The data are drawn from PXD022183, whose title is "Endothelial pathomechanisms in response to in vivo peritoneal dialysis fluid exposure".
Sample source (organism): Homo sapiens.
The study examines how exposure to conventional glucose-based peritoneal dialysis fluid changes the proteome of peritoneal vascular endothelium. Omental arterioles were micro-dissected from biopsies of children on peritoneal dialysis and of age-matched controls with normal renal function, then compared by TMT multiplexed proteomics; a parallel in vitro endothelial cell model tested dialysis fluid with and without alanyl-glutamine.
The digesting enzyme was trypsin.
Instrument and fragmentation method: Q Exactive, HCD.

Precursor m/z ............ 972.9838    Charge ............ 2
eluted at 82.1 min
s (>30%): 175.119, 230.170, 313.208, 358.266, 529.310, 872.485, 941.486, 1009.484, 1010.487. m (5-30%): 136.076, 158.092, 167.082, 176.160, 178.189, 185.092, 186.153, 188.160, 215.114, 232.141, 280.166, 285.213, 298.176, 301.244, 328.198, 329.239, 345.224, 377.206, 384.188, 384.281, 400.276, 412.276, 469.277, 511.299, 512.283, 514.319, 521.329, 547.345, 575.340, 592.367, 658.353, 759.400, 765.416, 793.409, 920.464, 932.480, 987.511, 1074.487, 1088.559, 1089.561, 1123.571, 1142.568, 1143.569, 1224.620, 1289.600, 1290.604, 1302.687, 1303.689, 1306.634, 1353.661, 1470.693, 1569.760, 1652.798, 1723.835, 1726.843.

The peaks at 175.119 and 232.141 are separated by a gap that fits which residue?
The observed gap, 57.022, agrees with the residue mass of glycine (G), 57.021.

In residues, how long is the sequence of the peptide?
It has 14 residues.

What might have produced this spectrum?
1) [TMT6plex]-M[Oxidation]VYW[Dioxidation]TDITEPSIGR, probability 90%

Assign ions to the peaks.
529.310	y5
230.170	whole tag
872.485	y8
1010.487	b6-CH4SO iso1
175.119	y1
1009.484	b6-CH4SO
412.276	b2-CH4SO
512.283	y5-NH3
377.206	b1
575.340	b3-CH4SO
1289.600	y11-NH3
232.141	y2
987.511	y9
793.409	b4-CH4SO
158.092	y1-NH3
280.166	int PSI-H2O
658.353	y6
215.114	y2-NH3
1306.634	y11
759.400	y7
345.224	y3
298.176	int PSI
328.198	y3-NH3
511.299	y5-H2O
136.076	Y immonium
1089.561	y10 iso1
1088.559	y10

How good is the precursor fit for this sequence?
The computed m/z is 972.9824; the error is therefore +1.5 ppm.

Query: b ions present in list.
b1.

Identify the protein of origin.
Nidogen-1 (NID1, P14543), residues 991 to 1004.

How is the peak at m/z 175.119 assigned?
m/z 175.119 is due to y1, that is, the last residue (R), charge 1+.